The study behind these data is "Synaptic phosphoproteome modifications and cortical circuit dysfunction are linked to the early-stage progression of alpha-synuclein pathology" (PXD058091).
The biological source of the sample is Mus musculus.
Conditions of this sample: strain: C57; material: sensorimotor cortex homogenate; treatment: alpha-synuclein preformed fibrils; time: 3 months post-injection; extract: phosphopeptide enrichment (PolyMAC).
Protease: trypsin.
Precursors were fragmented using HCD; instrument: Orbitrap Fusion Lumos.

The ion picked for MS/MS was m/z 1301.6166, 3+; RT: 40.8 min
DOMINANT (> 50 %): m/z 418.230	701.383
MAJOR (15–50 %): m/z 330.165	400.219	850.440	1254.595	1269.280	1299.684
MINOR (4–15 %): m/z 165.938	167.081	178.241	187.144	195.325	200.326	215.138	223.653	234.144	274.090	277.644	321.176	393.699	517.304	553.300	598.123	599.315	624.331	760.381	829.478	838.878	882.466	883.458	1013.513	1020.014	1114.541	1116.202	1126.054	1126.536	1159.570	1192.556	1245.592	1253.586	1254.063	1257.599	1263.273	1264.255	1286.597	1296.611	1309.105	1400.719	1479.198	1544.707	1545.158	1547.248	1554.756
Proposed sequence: TIDLGAAAHYTGDKAS[Phospho]PDQNASTHTPQSSAKPSVPSSK
Match confidence: 0.90
Calculated mass: 3901.8120 Da | Precursor error: +4.1 ppm | Backbone bonds with an ion: 16 of 37 | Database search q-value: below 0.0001
Explained peaks:
y2: 234.14
y3: 321.18
y4: 418.23
y5: 517.30
y7: 701.38
y8: 829.48
y13: 1299.68
y14: 1400.72
y20++: 1020.01
y22++: 1126.05
y25++: 1309.11
b2: 215.14
b3: 330.17
b9: 850.44
b10: 1013.51
b11: 1114.54
b13: 1286.60
y4-H2O: 400.22
b6-H2O: 553.30
b7-H2O: 624.33
b16-H3PO4: 1554.76
b25-H3PO4++: 1253.59
a2: 187.14
int PQSSAK: 599.32